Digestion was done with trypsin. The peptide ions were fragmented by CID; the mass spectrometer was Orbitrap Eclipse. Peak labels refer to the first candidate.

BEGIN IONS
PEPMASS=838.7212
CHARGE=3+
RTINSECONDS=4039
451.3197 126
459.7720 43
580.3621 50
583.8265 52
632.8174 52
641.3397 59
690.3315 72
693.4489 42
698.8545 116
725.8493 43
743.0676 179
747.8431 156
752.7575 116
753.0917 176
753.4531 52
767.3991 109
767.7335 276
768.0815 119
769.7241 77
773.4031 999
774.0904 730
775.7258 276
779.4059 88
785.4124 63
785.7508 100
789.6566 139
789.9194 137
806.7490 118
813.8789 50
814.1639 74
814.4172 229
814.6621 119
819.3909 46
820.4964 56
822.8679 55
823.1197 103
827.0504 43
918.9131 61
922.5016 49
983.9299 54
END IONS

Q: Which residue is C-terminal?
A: K, lysine.

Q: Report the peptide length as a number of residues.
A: Residues: 12.

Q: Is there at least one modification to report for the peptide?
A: Yes - a TMTpro tag on the N-terminus, phosphorylation on S3, a TMTpro tag on K4, carbamidomethylation on C8, phosphorylation on S9 and a TMTpro tag on K12.

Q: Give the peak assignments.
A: y1 451.3197; y2 580.3621; b5-H3PO4²⁺ 583.8265; b5²⁺ 632.8174; b6-H3PO4²⁺ 641.3397; b6²⁺ 690.3315; y3 693.4489; b7-H3PO4²⁺ 698.8545; b7²⁺ 747.8431; b10-H3PO4²⁺ 918.9131; y5-H3PO4 922.5016

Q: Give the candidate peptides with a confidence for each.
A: [TMTpro]-MNS[Phospho]K[TMTpro]DDDC[Carbamidomethyl]S[Phospho]IEK[TMTpro]
Conf.: high, 99%

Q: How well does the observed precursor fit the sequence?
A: Theoretical m/z = 838.7207, thus error = +0.6 ppm.

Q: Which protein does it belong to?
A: GTPase-activating protein, putative (PF3D7_1405100, Q8IM43), residues 1146 to 1157.

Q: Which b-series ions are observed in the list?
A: b5, b6 and b7.

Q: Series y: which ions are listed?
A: y1, y2 and y3.